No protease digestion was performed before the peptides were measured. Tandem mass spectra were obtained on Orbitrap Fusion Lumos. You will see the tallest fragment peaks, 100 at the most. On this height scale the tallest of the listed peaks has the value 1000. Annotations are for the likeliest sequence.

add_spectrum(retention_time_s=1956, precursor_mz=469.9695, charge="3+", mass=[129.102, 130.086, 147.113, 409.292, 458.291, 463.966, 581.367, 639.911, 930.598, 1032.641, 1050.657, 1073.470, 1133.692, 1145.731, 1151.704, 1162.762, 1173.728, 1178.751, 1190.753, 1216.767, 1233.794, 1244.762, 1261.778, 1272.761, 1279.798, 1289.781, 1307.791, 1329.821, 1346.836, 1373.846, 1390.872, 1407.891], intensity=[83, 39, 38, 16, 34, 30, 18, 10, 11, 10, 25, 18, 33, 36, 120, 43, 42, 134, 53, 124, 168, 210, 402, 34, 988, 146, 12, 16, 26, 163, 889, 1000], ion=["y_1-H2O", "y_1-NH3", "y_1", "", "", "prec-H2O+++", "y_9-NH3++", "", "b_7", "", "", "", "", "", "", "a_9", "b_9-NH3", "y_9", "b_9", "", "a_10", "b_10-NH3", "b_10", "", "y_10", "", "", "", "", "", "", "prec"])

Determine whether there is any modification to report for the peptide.
Nope.

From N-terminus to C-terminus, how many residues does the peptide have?
Length: 11 residues.

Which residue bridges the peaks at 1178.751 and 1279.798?
Delta = 101.047; match: threonine (T) (residue mass 101.048).

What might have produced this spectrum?
KTFRIKRFLAK
P(correct): 0.99

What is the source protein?
Large ribosomal subunit protein eL39 (RPL39, P62891), residues 5 to 15.